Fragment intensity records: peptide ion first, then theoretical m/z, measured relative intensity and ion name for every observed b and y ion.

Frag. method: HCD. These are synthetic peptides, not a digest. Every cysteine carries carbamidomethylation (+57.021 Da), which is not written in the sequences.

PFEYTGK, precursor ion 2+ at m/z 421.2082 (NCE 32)
mz 147.113 relInt 27 label y1
mz 204.134 relInt 50 label y2
mz 245.128 relInt 29 label b2
mz 305.182 relInt 74 label y3
mz 374.171 relInt 24 label b3
mz 468.245 relInt 54 label y4
mz 537.234 relInt 5 label b4
mz 597.288 relInt 64 label y5
mz 638.282 relInt 1 label b5
mz 695.304 relInt 1 label b6
mz 744.356 relInt 100 label y6

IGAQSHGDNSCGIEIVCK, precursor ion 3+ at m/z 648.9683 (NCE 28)
mz 147.113 relInt 12 label y1
mz 171.113 relInt 15 label b2
mz 242.150 relInt 2 label b3
mz 307.143 relInt 38 label y2
mz 381.215 relInt 2 label y6^2
mz 406.212 relInt 18 label y3
mz 440.699 relInt 4 label b9^2
mz 484.215 relInt 7 label b10^2
mz 489.741 relInt 2 label y8^2
mz 519.296 relInt 16 label y4
mz 592.741 relInt 7 label b12^2
mz 594.299 relInt 1 label b6
mz 648.339 relInt 100 label y5
mz 713.804 relInt 8 label b14^2
mz 744.832 relInt 6 label y13^2
mz 761.423 relInt 8 label y6
mz 766.348 relInt 4 label b8
mz 788.348 relInt 9 label y14^2
mz 818.444 relInt 36 label y7
mz 852.377 relInt 2 label y15^2
mz 880.391 relInt 7 label b9
mz 887.896 relInt 14 label y16^2
mz 916.407 relInt 60 label y17^2
mz 967.423 relInt 7 label b10
mz 978.475 relInt 7 label y8
mz 1065.507 relInt 2 label y9
mz 1127.453 relInt 2 label b11
mz 1179.550 relInt 2 label y10
mz 1184.475 relInt 13 label b12
mz 1351.598 relInt 2 label y12
mz 1426.602 relInt 3 label b14

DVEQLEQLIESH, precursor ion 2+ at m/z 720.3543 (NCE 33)
mz 156.077 relInt 99 label y1
mz 215.103 relInt 96 label b2
mz 243.109 relInt 84 label y2
mz 344.145 relInt 52 label b3
mz 363.693 relInt 1 label y6^2
mz 372.151 relInt 100 label y3
mz 472.204 relInt 39 label b4
mz 484.756 relInt 2 label y8^2
mz 485.235 relInt 67 label y4
mz 548.785 relInt 2 label y9^2
mz 585.288 relInt 21 label b5
mz 598.320 relInt 44 label y5
mz 714.330 relInt 7 label b6
mz 726.378 relInt 28 label y6
mz 842.389 relInt 4 label b7
mz 855.421 relInt 60 label y7
mz 955.473 relInt 5 label b8
mz 968.505 relInt 41 label y8
mz 1096.563 relInt 12 label y9
mz 1225.606 relInt 11 label y10